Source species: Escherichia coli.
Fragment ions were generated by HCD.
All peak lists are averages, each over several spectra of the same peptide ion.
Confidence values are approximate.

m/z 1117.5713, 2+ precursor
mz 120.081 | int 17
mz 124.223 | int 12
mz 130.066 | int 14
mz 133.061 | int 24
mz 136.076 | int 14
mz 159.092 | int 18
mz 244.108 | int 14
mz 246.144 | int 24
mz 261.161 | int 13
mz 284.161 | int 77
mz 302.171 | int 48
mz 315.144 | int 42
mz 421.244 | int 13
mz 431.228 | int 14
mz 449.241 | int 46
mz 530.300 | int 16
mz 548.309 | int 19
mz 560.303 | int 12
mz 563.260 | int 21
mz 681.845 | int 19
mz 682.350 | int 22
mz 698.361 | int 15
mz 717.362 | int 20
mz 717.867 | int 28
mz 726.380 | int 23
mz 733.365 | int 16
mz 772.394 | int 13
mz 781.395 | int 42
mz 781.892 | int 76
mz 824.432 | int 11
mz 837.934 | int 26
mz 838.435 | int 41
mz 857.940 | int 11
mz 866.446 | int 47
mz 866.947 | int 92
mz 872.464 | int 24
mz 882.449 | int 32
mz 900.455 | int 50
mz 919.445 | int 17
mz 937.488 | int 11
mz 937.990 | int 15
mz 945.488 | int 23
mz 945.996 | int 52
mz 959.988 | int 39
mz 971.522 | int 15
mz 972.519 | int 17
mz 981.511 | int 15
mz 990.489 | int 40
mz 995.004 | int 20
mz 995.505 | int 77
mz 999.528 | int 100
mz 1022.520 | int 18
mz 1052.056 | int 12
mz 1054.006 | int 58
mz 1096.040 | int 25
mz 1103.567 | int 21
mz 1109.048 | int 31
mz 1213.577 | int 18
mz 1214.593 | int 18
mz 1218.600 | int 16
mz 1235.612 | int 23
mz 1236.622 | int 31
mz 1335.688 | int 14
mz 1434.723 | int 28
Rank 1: STIFVQSHVPEHAQLGWALN
Confidence in the match: 0.99
Modifications: none | Formula: C102H152N28O29 | Intensity explained: 65% | Taxon: Escherichia coli | Order taken from the database: S1-I3, Q6-H8, P10-H12, W17-A18
Peak identities:
m/z 120.081: imm(F)
m/z 133.061: y1
m/z 159.092: imm(W)
m/z 244.108: GW internal
m/z 246.144: y2
m/z 261.161: IF internal
m/z 284.161: b3-H2O
m/z 302.171: b3
m/z 315.144: GWA internal
m/z 421.244: a4
m/z 431.228: b4-H2O
m/z 449.241: b4
m/z 530.300: b5-H2O
m/z 548.309: b5
m/z 563.260: PEHAQ internal
m/z 681.845: b12^2
m/z 682.350: b12^2 isotope
m/z 717.362: b13^2
m/z 717.867: b13^2 isotope
m/z 772.394: b14-H2O^2
m/z 781.395: b14^2
m/z 781.892: b14^2 isotope
m/z 837.934: b15^2
m/z 838.435: b15^2 isotope
m/z 857.940: b16-NH3^2
m/z 866.446: b16^2
m/z 866.947: b16^2 isotope
m/z 872.464: y8
m/z 882.449: b8-H2O
m/z 900.455: b8
m/z 971.522: a9
m/z 972.519: a9 isotope
m/z 981.511: b9-H2O
m/z 995.004: b18^2
m/z 999.528: b9
m/z 1218.600: y11-NH3
m/z 1235.612: y11
m/z 1236.622: y11 isotope